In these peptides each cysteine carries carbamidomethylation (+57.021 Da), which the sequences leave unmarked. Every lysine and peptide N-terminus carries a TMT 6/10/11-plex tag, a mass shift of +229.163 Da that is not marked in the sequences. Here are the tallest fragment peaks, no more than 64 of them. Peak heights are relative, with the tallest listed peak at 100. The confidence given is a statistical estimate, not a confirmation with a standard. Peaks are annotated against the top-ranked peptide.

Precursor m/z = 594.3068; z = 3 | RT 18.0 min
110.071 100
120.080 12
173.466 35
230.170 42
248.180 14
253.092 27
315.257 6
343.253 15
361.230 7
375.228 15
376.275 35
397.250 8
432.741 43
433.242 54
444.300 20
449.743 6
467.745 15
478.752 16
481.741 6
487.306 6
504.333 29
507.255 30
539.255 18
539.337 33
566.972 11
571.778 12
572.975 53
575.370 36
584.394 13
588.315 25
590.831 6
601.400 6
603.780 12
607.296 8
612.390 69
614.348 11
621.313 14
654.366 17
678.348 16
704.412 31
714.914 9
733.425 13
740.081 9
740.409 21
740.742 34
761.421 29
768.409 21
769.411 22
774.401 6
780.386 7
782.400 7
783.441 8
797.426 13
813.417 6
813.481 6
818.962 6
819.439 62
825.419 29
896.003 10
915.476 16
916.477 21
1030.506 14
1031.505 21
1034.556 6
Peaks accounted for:
| m/z | ion |
|---|---|
| 110.071 | imm. H |
| 120.080 | imm. F |
| 230.170 | tag ion |
| 315.257 | a1 |
| 343.253 | b1 |
| 376.275 | y1 |
| 478.752 | y6^2 |
| 481.741 | b6^2 |
| 487.306 | y2-17 |
| 504.333 | y2 |
| 539.255 | b7^2 |
| 572.975 | precursor-64^3 |
| 575.370 | y3 |
| 603.780 | b8^2 |
| 614.348 | b4-64 |
| 678.348 | b4 |
| 704.412 | y4 |
| 761.421 | b5-64 |
| 797.426 | a5 |
| 819.439 | y5 |
| 825.419 | b5 |
Possible peptides:
1) LM[Oxidation]MGFHDEAQK, 55%
2) LMM[Oxidation]GFHDEAQK, 40%
Localization is not certain.
Source protein: V-type proton ATPase catalytic subunit A (CTHT_0027860, G0S792)
Another precursor seems to contribute: LTPAHDFNDYK (3+, m/z 593.65): b2 444.300, y2 539.337, b4 612.390, y3 654.366, y4 768.409, y5 915.476, y6 1030.506

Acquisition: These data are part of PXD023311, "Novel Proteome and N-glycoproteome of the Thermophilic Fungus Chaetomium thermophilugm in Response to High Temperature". The material is from Thermochaetoides thermophila. Protein digestion was performed with trypsin. Tandem mass spectra were obtained on Q Exactive Plus by means of HCD fragmentation.